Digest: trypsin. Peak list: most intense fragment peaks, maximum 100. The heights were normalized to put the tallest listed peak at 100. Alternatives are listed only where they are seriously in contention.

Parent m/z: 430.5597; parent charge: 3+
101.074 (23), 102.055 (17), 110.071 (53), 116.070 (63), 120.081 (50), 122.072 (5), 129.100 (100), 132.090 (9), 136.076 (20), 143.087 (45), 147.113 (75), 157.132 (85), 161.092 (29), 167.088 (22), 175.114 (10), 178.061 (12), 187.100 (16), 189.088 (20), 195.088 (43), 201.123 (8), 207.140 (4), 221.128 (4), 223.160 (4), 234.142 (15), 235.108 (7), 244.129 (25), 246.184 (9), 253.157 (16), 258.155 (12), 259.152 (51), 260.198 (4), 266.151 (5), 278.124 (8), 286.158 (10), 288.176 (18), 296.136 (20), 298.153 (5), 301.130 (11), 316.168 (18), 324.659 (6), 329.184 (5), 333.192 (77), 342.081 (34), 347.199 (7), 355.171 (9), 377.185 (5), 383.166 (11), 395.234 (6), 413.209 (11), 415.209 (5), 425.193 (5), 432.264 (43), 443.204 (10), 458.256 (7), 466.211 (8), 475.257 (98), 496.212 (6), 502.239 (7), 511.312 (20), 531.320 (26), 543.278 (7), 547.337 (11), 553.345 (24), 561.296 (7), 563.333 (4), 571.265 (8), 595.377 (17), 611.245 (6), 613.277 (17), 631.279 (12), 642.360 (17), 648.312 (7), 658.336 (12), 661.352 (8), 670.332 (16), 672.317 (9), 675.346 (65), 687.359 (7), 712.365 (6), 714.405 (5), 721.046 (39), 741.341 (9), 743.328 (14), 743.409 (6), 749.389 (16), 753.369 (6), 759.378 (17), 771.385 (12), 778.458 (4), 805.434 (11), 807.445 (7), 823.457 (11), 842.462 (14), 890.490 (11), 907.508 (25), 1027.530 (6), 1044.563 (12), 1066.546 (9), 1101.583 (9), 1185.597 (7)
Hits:
  STGHFTQVVWK: 0.99
Modified residues: none | Backbone bonds with an ion: 8 of 10 | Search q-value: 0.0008 | Neutral mass: 1288.657 Da | Termini: one end was not made by the enzyme | Residues the ladder does not order: S1-T2, F5-T6
Labelled peaks: 110.071 is Imm-H; 120.081 is Imm-F; 147.113 is y1; 161.092 is a2; 189.088 is b2; 278.124 is int. TGH-H2O; 296.136 is int. TGH; 316.168 is y2-NH3; 329.184 is int. TQV; 333.192 is y2; 355.171 is a4; 377.185 is int. FTQ; 383.166 is b4; 432.264 is y3; 443.204 is int. TGHF; 531.320 is y4; 613.277 is b6-H2O; 631.279 is b6; 642.360 is y5-NH3; 741.341 is b7-H2O; 743.409 is y6-NH3; 890.490 is y7-NH3; 907.508 is y7; 1027.530 is y8-NH3; 1044.563 is y8; 1101.583 is y9; 1185.597 is y10-NH3